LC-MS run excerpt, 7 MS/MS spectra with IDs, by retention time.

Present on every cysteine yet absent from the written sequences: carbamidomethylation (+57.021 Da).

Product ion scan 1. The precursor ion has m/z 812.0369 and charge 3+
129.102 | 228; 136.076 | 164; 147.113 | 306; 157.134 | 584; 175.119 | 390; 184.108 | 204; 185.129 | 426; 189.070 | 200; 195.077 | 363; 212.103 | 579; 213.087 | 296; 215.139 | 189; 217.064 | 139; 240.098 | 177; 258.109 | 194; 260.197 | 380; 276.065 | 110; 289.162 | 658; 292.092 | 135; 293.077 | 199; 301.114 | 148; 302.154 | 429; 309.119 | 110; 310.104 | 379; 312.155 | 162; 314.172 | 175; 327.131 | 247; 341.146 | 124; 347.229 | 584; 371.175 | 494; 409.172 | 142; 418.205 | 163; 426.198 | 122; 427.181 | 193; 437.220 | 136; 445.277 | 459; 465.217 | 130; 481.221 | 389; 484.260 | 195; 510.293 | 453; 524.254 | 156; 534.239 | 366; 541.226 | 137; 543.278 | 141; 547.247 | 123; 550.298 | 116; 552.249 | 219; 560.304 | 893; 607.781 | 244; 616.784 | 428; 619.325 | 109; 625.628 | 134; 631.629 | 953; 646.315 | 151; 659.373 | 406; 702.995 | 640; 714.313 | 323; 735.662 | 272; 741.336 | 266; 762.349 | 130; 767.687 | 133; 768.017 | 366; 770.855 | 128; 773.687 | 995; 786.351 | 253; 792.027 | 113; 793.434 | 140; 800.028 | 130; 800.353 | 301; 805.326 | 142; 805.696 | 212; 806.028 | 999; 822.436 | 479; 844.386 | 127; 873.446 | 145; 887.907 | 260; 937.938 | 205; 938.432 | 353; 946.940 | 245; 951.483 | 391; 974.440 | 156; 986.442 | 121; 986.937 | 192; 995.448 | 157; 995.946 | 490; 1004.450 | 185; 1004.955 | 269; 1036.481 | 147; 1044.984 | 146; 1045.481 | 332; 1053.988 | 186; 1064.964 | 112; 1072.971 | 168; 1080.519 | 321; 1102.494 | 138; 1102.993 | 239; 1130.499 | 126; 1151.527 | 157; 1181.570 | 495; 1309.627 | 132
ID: NPDVDTSFLPDRDREEEENR selected as M+1, probability 90%
Modifications: none | Elemental formula: C99H153N31O41 | Calculated monoisotopic mass: 2432.0840 Da | Intensity explained: 44%
Fragment annotation:
mz,ion
806.028,precursor-17^3
773.687,y_19^3
289.162,y_2
702.995,y_17^3
212.103,b_2
995.946,y_16-17^2
616.784,y_9^2
175.119,y_1
481.221,y_7^2
310.104,b_3-17
195.077,b_2-17
938.432,y_15-17^2
1045.481,y_17-17^2
714.313,y_11-17^2
1004.955,y_16^2 13C
741.336,y_18^3
887.907,y_14-17^2
327.131,b_3
946.940,y_15^2
607.781,y_9-18^2
1102.993,y_18-17^2
805.696,precursor-18^3
937.938,y_15-18^2
184.108,a_2
427.181,int PDVD
1053.988,y_17^2
1004.450,y_16^2
1072.971,b_18^2
418.205,y_3
312.155,int PDV
995.448,y_16-18^2
1044.984,y_17-18^2
409.172,b_4-17
805.326,y_6
1102.494,y_18-18^2
541.226,b_5
770.855,y_12-17^2
844.386,y_13-17^2
547.247,y_4
426.198,b_4
309.119,b_3-18

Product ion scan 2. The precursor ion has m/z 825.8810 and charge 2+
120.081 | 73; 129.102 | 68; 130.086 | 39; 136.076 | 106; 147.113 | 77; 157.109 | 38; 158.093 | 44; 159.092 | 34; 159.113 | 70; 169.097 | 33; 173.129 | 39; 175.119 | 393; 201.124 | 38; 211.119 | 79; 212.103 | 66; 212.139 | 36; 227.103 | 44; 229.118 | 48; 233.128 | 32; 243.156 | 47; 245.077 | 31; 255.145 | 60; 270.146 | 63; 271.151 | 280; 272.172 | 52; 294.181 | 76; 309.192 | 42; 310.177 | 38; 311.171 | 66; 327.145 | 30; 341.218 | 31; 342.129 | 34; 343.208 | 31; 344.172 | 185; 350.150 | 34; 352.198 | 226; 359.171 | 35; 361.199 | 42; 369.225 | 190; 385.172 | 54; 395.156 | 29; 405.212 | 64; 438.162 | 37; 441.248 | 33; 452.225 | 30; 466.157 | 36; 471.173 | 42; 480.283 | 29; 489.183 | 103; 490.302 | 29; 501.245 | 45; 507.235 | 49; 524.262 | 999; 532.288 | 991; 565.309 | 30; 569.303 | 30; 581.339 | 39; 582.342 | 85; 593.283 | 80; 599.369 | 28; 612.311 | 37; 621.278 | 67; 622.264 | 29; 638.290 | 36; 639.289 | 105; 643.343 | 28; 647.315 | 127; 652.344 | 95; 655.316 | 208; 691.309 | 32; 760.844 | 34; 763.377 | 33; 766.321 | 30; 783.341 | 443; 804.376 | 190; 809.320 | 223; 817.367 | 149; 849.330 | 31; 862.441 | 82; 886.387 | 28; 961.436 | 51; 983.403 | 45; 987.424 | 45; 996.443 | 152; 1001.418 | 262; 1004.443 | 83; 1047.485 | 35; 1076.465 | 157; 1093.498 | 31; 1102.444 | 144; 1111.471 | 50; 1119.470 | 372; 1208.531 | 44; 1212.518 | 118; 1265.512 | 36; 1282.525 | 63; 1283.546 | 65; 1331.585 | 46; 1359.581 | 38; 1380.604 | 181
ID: [Carbamyl]-ARPATDSFDDYPPR, probability 99%
Modifications: carbamylation on the N-terminus | Elemental formula: C71H103N21O25 | Calculated monoisotopic mass: 1649.7434 Da | Mass error: +2.5 ppm | Intensity explained: 46%
Fragment annotation:
mz,ion
532.288,y_4
175.119,y_1
1119.470,b_10
271.151,b_2
352.198,y_3-17
655.316,b_6
369.225,y_3
1380.604,y_12
996.443,y_8
817.367,precursor-17^2
1102.444,b_10-17
647.315,y_5
1212.518,y_10
136.076,immonium Y
1004.443,b_9
120.081,immonium F
1283.546,y_11
1282.525,b_11
270.146,int PAT
255.145,y_2-17
385.172,int PATD
272.172,y_2
1111.471,y_9
243.156,a_2
987.424,b_9-17
158.093,y_1-17
157.109,y_1-18
1265.512,b_11-17
638.290,b_6-17
169.097,int PA

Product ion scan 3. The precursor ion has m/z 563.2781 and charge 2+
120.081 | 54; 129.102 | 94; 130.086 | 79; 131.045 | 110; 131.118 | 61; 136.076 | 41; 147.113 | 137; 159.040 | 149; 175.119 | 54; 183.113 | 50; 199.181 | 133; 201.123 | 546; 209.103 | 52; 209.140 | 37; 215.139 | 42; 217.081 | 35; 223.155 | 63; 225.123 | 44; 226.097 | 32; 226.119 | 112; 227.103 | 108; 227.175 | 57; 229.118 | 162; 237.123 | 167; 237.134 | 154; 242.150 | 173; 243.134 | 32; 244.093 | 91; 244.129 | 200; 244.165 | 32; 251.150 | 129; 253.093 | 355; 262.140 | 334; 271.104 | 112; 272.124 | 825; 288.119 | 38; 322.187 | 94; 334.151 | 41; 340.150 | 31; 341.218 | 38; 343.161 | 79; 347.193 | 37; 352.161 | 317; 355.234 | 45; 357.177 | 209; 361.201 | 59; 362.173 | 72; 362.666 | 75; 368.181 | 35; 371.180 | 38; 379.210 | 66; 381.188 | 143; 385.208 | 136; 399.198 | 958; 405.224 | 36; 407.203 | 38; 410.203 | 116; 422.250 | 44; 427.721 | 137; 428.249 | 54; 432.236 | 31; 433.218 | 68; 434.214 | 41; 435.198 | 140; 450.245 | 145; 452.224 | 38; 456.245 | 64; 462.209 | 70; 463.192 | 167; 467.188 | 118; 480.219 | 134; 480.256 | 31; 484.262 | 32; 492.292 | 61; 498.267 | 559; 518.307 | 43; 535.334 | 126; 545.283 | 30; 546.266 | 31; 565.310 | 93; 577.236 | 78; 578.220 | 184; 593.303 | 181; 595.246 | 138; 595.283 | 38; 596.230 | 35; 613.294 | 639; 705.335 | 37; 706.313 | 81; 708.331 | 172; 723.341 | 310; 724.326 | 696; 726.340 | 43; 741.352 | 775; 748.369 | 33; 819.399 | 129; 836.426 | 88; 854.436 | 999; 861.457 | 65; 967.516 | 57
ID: [Carbamyl]-DILQDVHDK, probability 99%
Modifications: carbamylation on the N-terminus | Elemental formula: C47H76N14O18 | Calculated monoisotopic mass: 1124.5462 Da | Mass error: -4.0 ppm | Intensity explained: 66%
Fragment annotation:
mz,ion
854.436,y_7
399.198,y_3
272.124,b_2
741.352,y_6
724.326,y_6-17
613.294,y_5
498.267,y_4
253.093,int HD
262.140,y_2
352.161,int DVH
723.341,y_6-18
357.177,int LQD
244.129,a_2
242.150,int LQ
237.134,int VH
159.040,b_1
381.188,y_3-18
147.113,y_1
427.721,y_7^2
385.208,b_3
480.219,int QDVH
199.181,int IL-28
467.188,int DVHD
131.045,a_1
129.102,y_1-18
244.093,int QD
836.426,y_7-18
343.161,int QDV
130.086,y_1-17
362.666,y_6-17^2
362.173,y_6-18^2
456.245,int LQDV
227.175,int IL
967.516,y_8
355.234,int ILQ
371.180,y_6^2
595.283,y_5-18
209.140,int VH-28
484.262,y_8^2
480.256,y_4-18

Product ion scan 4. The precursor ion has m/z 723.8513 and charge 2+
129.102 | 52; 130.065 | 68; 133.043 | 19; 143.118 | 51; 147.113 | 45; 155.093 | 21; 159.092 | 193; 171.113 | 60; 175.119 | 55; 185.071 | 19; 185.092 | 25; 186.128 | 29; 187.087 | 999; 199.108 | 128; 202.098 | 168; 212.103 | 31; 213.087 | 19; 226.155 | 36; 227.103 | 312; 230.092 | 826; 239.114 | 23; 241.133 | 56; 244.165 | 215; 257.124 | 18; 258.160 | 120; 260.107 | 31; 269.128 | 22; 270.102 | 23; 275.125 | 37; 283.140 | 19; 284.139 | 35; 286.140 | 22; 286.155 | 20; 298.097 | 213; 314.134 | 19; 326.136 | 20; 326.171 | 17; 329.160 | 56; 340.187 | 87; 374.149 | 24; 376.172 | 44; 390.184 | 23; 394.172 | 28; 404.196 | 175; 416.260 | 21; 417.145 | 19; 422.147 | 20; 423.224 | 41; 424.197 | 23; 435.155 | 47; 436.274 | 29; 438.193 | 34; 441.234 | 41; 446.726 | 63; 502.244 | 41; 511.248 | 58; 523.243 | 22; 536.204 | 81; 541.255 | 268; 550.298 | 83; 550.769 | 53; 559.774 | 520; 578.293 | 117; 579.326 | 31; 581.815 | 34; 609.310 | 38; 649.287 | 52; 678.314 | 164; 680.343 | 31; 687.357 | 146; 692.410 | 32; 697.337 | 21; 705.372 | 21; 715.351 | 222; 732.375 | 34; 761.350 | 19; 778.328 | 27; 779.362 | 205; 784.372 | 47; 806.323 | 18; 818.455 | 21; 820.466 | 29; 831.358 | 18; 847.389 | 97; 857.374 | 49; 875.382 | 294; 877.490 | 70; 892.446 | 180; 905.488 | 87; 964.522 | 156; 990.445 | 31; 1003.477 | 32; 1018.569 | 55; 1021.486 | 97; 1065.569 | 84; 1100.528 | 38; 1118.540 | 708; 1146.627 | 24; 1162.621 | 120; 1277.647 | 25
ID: [Carbamyl]-WVPEITHHCPK, probability 99%
Modifications: carbamylation on the N-terminus | Elemental formula: C65H95N19O17S | Calculated monoisotopic mass: 1445.6874 Da | Mass error: +0.4 ppm | Intensity explained: 60%
Fragment annotation:
mz,ion
230.092,b_1
1118.540,y_9
559.774,y_9^2
227.103,int PE
541.255,y_4
715.351,int PEITHH
244.165,y_2
298.097,int HC
779.362,y_6
159.092,immonium W
892.446,y_7
404.196,y_3
202.098,a_1
678.314,y_5
199.108,int PE-28
578.293,int PEITH
1021.486,y_8
340.187,int PEI
536.204,int THHC
446.726,y_7^2
511.248,y_8^2
329.160,b_2
550.769,y_9-18^2
129.102,y_1-18
435.155,int HHC
147.113,y_1
376.172,int THH
502.244,y_8-18^2
441.234,int PEIT
609.310,y_10^2
1100.528,y_9-18
275.125,int HH
226.155,y_2-18
1003.477,y_8-18
239.114,int TH
270.102,int HC-28
390.184,y_6^2
523.243,y_4-18
133.043,immonium C(cam)
761.350,y_6-18
326.171,int VPE

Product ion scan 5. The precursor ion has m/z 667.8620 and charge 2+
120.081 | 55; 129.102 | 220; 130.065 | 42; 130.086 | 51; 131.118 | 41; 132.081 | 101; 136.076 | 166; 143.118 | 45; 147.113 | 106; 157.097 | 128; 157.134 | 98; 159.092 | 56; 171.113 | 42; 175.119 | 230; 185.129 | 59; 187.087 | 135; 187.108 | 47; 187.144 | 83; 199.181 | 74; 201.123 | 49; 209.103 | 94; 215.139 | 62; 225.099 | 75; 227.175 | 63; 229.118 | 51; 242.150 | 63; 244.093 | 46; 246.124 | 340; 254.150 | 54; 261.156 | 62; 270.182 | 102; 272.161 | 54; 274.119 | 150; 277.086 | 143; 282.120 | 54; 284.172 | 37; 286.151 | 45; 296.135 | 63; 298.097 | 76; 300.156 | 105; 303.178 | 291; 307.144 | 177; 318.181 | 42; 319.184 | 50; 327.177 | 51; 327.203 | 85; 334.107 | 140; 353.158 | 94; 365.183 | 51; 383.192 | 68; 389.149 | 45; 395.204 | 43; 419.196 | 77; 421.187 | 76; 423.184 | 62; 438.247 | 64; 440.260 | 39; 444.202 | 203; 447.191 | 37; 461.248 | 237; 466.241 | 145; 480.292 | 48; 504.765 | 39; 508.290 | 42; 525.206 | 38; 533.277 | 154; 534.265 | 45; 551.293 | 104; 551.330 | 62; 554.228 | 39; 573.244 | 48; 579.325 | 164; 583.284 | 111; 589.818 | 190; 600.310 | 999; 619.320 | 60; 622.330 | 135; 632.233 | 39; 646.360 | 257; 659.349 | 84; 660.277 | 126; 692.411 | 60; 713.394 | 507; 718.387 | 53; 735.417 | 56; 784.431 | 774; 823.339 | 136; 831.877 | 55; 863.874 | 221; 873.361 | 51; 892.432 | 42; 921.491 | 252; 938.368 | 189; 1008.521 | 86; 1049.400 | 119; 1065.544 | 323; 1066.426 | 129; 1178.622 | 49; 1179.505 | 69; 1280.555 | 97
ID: [Carbamyl]-LLGSHALPAEQR, probability 99%
Modifications: carbamylation on the N-terminus | Elemental formula: C57H95N19O18 | Calculated monoisotopic mass: 1333.7102 Da | Mass error: -0.6 ppm | Intensity explained: 50%
Fragment annotation:
mz,ion
600.310,y_5
784.431,y_7
713.394,y_6
1065.544,y_10
303.178,y_2
921.491,y_8
461.248,y_8^2
175.119,y_1
129.102,a_1
589.818,y_11^2
533.277,y_10^2
622.330,b_6
157.097,b_1
583.284,y_5-17
551.293,b_5
270.182,b_2
157.134,int AL-28
353.158,int GSHA
209.103,int HA
1008.521,y_9
327.203,b_3
659.349,precursor-17^2
225.099,int SH
296.135,int SHA
185.129,int AL
735.417,b_7
282.120,int GSH
1178.622,y_11
143.118,int LG-28
286.151,y_2-17
395.204,int LGSH
171.113,int LG
504.765,y_9^2

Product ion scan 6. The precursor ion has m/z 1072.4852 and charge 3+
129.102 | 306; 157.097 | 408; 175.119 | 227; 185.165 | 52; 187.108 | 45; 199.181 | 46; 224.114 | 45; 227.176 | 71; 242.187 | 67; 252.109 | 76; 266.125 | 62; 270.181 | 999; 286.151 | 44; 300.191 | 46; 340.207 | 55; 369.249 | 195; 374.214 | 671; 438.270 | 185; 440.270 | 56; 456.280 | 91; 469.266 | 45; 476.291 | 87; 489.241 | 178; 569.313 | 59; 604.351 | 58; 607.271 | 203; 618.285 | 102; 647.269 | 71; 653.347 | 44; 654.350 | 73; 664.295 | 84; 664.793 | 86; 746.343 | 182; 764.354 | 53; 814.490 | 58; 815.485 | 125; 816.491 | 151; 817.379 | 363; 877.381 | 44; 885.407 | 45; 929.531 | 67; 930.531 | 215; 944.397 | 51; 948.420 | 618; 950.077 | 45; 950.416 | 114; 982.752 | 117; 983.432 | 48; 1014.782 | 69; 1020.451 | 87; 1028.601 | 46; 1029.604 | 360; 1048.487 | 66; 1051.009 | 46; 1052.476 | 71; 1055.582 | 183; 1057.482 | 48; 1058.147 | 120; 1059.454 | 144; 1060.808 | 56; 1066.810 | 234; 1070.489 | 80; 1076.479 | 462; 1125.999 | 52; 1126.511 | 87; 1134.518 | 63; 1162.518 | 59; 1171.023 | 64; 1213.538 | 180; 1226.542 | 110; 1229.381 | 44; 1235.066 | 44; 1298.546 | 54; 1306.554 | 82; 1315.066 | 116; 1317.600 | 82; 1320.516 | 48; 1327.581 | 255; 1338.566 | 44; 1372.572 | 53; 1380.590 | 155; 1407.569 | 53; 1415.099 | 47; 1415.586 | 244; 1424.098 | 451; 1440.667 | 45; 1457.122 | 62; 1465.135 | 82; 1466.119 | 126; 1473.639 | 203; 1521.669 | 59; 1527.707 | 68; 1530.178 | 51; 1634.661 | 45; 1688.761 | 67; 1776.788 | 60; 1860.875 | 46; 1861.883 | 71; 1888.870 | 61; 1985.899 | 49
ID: [Carbamyl]-LLVSMCQGNRDENQSINHQMAQEDAQR, probability 99%
Modifications: carbamylation on the N-terminus | Elemental formula: C126H207N45O48S3 | Calculated monoisotopic mass: 3214.4302 Da | Mass error: +1.1 ppm | Intensity explained: 73%
Fragment annotation:
mz,ion
270.181,b_2
374.214,y_3
948.420,y_8
1076.479,y_9
1424.098,y_24^2
157.097,b_1
817.379,y_7
129.102,a_1
1327.581,y_11
1415.586,y_24-17^2
1066.810,precursor-17^3
175.119,y_1
1473.639,y_25^2
607.271,y_10^2
369.249,b_3
438.270,b_4-18
746.343,y_6
1213.538,y_10
489.241,y_4
1380.590,y_23^2
1059.454,y_9-17
1315.066,y_22^2
1226.542,b_21-18^2
618.285,y_5
456.280,b_4
1020.451,y_26^3
664.793,y_11^2 13C
664.295,y_11^2
1465.135,y_25-17^2
1306.554,y_22-17^2
1317.600,b_11
1070.489,b_18^2
252.109,int NH
1861.883,a_16 13C
1527.707,y_13
242.187,a_2
1688.761,b_14
1171.023,y_20^2
1134.518,b_19^2
266.125,int HQ
1888.870,b_16
1521.669,y_26-17^2
569.313,b_5-18
1162.518,y_20-17^2
764.354,y_13^2
1125.999,b_19-17^2
1530.178,y_26^2
1985.899,b_17-17
1415.099,y_24-18^2
300.191,int LVS
1860.875,a_16
224.114,int NH-28
885.407,y_15^2
1440.667,y_12
187.108,int VS
286.151,y_2-17

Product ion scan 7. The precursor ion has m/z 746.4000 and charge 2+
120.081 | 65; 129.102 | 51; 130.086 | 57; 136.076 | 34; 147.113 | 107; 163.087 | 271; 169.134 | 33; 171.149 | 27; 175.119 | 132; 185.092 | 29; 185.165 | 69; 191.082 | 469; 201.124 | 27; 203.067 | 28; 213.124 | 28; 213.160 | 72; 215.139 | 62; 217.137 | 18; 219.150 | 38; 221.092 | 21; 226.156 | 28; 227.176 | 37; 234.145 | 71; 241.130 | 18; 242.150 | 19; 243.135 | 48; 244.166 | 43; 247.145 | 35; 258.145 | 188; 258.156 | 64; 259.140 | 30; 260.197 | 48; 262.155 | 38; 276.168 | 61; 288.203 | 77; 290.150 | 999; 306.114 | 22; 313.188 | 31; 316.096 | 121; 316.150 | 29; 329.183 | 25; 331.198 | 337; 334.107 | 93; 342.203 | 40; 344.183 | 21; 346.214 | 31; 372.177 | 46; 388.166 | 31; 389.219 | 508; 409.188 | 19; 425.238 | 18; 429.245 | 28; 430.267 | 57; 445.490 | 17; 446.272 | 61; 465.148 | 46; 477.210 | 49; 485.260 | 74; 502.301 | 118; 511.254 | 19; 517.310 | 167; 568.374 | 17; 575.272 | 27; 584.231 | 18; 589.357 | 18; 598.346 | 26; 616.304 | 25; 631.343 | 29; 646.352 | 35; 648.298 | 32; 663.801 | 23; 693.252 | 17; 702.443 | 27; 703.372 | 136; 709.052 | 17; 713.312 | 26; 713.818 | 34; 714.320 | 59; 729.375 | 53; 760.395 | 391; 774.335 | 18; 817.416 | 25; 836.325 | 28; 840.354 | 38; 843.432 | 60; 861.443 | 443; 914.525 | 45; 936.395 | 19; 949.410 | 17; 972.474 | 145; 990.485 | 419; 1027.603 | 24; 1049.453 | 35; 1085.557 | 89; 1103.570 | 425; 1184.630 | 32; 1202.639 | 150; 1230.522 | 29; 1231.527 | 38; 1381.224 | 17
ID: [Carbamyl]-FVVLETGGEAGITR, probability 90%
Modifications: carbamylation on the N-terminus | Elemental formula: C65H106N18O22 | Calculated monoisotopic mass: 1490.7729 Da | Mass error: +8.4 ppm | Intensity explained: 67%
Fragment annotation:
mz,ion
290.150,b_2
389.219,b_3
191.082,b_1
861.443,y_9
1103.570,y_11
990.485,y_10
760.395,y_8
163.087,a_1
517.310,y_5
1202.639,y_12
972.474,y_10-18
703.372,y_7
175.119,y_1
502.301,b_4
1085.557,y_11-18
213.160,int VL
185.165,int VL-28
120.081,immonium F
258.156,y_2-18
215.139,int IT
276.168,y_2
446.272,y_4
843.432,y_9-18
243.135,int LE
342.203,int VLE
262.155,a_2
646.352,y_6
1184.630,y_12-18
259.140,y_2-17
631.343,b_5
429.245,y_4-17
344.183,int LET
242.150,int AGI

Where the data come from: This one is from Homo sapiens. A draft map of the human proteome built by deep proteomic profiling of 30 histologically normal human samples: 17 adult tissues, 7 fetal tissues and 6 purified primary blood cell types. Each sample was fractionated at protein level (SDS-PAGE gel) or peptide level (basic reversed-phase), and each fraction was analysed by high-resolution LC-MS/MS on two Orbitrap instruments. Recorded for this sample: clinical group: histologically normal; time: adult; material: CD4+ T cells; extract: basic reversed-phase peptide fractionation; method: basic reversed-phase fractionation, LTQ Orbitrap Elite; fraction: 12. Proteins were proteolysed with trypsin. Fragmentation was done with HCD.